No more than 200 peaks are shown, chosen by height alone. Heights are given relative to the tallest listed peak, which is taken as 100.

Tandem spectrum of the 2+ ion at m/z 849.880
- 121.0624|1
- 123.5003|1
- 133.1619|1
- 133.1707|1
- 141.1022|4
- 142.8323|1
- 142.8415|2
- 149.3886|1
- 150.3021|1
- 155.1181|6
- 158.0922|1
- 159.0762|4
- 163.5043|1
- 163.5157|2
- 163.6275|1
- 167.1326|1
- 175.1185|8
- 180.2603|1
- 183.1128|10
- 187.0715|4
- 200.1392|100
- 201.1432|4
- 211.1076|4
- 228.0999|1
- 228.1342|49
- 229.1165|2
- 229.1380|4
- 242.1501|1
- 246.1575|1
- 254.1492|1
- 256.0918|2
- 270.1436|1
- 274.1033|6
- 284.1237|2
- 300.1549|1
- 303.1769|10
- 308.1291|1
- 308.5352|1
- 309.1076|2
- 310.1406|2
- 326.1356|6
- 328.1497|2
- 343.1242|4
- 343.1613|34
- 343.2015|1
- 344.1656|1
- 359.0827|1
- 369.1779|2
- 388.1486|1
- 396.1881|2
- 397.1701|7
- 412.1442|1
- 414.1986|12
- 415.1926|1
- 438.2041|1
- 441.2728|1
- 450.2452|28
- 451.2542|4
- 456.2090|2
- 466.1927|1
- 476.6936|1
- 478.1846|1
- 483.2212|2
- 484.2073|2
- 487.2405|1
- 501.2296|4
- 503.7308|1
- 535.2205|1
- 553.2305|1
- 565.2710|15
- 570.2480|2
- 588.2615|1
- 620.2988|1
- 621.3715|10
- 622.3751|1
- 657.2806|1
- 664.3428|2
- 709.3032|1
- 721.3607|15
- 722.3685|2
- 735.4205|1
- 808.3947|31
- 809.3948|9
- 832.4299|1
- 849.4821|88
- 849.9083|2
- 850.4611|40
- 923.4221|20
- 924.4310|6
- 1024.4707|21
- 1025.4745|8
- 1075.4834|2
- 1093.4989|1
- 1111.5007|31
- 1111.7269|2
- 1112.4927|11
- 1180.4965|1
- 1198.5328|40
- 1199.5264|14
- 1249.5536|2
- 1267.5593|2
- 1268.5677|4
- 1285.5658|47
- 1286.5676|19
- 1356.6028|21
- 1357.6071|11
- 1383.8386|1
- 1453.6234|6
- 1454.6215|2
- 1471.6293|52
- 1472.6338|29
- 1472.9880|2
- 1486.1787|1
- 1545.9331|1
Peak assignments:
175.1185  y1 +R
246.1575  y2 +A
303.1769  y3 +G
450.2452  y4 +F
565.2710  y5 +D
664.3428  y6 +V
721.3607  y7 +G
808.3947  y8 +S
923.4221  y9 +D
1024.4707  y10 +T
1111.5007  y11 +S
1198.5328  y12 +S
1285.5658  y13 +S
1356.6028  y14 +A
1471.6293  y15 +D
228.1342  b2 +NI
343.1613  b3 +D
414.1986  b4 +A
501.2296  b5 +S
588.2615  b6 +S
158.0922  y1-NH3
503.7308  y10-H2O++
1093.4989  y11-H2O
1267.5593  y13-H2O
211.1076  b2-NH3
326.1356  b3-NH3
396.1881  b4-H2O
397.1701  b4-NH3
483.2212  b5-H2O
484.2073  b5-NH3
570.2480  b6-H2O
657.2806  b7-H2O
200.1392  a2
159.0762  int. AS
187.0715  int. DA
229.1165  int. ID
256.0918  int. DAS-H2O
274.1033  int. DAS
300.1549  int. IDA
201.1432  a2 13C
229.1380  b2 13C
344.1656  b3 13C
722.3685  y7 13C
809.3948  y8 13C
924.4310  y9 13C
1025.4745  y10 13C
1199.5264  y12 13C
1286.5676  y13 13C
1357.6071  y14 13C
1472.6338  y15 13C
Best hit: NIDASSSTDSGVDFGAR (confidence 0.99)
Formula: C68H107N21O30; Calculated mass: 1697.7493 Da; From protein: Outer membrane porin (Pden_2763, A1B5Q3); Species: Paracoccus denitrificans; Measured neutral mass: 1697.745 Da; Order taken from the database: N1-I2

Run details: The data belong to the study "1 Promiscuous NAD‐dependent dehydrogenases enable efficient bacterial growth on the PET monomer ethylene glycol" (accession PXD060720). Sample species: Paracoccus denitrificans SD1. The sample: material: cells. Digestion protease: trypsin. The instrument was Orbitrap Exploris 480, and the fragmentation method was HCD.